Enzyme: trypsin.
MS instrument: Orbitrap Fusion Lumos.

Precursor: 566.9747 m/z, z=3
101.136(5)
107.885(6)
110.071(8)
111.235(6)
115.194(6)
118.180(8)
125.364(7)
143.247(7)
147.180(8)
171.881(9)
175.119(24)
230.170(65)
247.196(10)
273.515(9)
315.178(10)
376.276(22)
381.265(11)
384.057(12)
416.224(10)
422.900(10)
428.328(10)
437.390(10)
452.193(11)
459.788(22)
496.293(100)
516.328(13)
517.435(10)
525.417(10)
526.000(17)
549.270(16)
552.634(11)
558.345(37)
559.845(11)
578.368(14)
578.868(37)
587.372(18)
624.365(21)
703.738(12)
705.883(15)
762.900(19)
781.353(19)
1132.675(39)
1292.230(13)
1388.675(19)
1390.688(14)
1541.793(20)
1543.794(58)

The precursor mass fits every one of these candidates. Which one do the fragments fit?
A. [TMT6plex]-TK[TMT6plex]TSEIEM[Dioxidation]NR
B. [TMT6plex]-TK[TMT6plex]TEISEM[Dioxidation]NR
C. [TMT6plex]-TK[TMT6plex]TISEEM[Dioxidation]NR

The answer is B, [TMT6plex]-TK[TMT6plex]TEISEM[Dioxidation]NR. Matches among the b and y ions: 6 for A, 9 for B and 6 for C.

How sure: 90%
What each peak is: 175.119 [y1]; 230.170 [cleaved tag]; 452.193 [y3]; 459.788 [b4++]; 516.328 [b5++]; 559.845 [b6++]; 624.365 [b7++]; 705.883 [b8++]; 762.900 [b9++]; 781.353 [y6]